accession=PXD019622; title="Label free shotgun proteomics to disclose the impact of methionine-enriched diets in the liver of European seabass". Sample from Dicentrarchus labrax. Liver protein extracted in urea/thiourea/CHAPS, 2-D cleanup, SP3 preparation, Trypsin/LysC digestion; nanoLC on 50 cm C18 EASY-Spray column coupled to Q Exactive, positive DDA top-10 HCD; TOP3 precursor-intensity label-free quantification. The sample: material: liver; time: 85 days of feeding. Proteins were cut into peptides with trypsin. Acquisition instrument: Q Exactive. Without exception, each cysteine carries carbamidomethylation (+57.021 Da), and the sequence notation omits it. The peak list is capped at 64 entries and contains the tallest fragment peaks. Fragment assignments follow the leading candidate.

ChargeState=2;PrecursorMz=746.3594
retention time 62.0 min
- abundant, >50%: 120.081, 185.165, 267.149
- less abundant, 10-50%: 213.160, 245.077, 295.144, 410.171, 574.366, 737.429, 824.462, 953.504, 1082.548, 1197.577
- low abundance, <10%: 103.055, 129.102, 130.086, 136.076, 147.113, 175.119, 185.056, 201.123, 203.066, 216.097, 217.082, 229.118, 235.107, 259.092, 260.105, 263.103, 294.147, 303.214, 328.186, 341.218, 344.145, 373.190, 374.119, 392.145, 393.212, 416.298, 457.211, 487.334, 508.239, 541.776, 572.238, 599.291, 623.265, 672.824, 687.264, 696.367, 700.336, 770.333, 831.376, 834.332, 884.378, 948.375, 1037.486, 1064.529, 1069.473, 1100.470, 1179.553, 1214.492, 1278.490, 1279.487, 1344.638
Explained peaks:
147.113: y1+ +K
303.214: y2+ +R
416.298: y3+ +L
487.334: y4+ +A
574.366: y5+ +S
737.429: y6+ +Y
824.462: y7+ +S
953.504: y8+ +E
1082.548: y9+ +E
541.776: y9++
1197.577: y10+ +D
599.291: y10++
1344.638: y11+ +F
672.824: y11++
295.144: b2+ +FF
410.171: b3+ +D
129.102: y1-H2O+
130.086: y1-NH3+
1064.529: y9-H2O+
1179.553: y10-H2O+
267.149: a2+
217.082: int ES
235.107: int FD-CO
245.077: int DE
259.092: int EE
263.103: int FD
374.119: int DEE
392.145: int FDE
120.081: imm F
136.076: imm Y
Sequence: FFDEESYSALRK
Confidence: 99%
Modified residues: none; Molecular formula: C68H98N16O22; Monoisotopic mass: 1490.7042 Da; Error: +0.1 ppm; Matched intensity: 66%; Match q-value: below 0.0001; Protein match: Translocon-associated protein subunit delta (A0A8C4I5K4); Position in protein: 101-112; Species: Dicentrarchus labrax; Observed mass: 1490.704 Da